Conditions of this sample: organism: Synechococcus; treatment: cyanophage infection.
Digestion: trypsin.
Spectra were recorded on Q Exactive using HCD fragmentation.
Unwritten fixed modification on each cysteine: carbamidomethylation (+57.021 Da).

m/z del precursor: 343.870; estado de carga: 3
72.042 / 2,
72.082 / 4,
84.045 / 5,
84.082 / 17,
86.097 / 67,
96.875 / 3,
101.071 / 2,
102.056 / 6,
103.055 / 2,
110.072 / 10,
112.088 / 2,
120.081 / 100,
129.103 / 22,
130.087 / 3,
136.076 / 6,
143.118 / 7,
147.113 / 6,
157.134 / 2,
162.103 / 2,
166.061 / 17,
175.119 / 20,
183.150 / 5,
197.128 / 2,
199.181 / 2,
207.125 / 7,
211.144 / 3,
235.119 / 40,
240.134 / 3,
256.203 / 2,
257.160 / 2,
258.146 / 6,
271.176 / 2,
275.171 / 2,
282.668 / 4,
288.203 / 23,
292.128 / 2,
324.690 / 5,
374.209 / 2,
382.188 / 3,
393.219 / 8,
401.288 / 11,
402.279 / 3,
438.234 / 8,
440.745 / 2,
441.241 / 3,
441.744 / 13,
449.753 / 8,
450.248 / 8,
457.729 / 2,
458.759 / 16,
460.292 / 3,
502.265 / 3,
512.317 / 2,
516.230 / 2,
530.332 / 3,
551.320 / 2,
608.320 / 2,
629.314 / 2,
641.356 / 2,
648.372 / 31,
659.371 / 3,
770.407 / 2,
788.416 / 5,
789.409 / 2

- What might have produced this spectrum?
  1. IKEEELLR: 0.99

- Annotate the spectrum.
  imm(E-H2O) = 84.045, imm(K-NH3) = 84.082, imm(L/I) = 86.097, imm(E) = 102.056, imm(R-NH3) = 112.088, y1 = 175.119, y2-NH3 = 271.176, y2 = 288.203, y3 = 401.288, y7-H2O^2+ = 449.753, y7-NH3^2+ = 450.248, y7^2+ = 458.759, y4-H2O = 512.317, internal-KEEE = 516.230, y4 = 530.332, b5 = 629.314, y5-H2O = 641.356, y5 = 659.371, y6-H2O = 770.407, y6 = 788.416
Apparently also in the isolation window: FPHPIYQK/3 at m/z 343.86, with y1 = 147.113, y2 = 275.171, b3 = 382.188, y3 = 438.234, y4 = 551.320, y5 = 648.372